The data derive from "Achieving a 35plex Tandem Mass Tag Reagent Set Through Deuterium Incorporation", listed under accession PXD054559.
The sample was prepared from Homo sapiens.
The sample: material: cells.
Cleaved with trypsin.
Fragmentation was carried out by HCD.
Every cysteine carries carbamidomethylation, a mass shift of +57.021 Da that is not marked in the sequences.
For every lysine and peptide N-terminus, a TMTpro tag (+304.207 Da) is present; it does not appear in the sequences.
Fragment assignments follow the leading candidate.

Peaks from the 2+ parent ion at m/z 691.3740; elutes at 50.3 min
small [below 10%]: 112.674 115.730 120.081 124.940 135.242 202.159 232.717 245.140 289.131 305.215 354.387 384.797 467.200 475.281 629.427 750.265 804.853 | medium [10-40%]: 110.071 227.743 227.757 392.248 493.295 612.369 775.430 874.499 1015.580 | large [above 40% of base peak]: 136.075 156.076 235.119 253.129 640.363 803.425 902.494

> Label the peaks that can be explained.
156.076 y1 +H; 253.129 y2 +P; 392.248 b1 +S; 493.295 b2 +T; 640.363 b3 +F; 803.425 b4 +Y; 902.494 b5 +V; 1015.580 b6 +L; 235.119 y2-H2O; 475.281 b2-H2O; 612.369 a3; 775.430 a4; 874.499 a5; 110.071 immonium H; 120.081 immonium F; 136.075 immonium Y; 305.215 cleaved tag

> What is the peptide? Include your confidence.
STFYVLNPH
Posterior probability: 0.99

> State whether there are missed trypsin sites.
None present.

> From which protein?
Separin (ESPL1, Q14674), residues 1947 to 1955.

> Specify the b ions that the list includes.
b1, b2, b3, b4, b5 and b6.

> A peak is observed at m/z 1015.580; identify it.
The peak at m/z 1015.580 comes from b6, that is, the first 6 residues (STFYVL), charge 1+.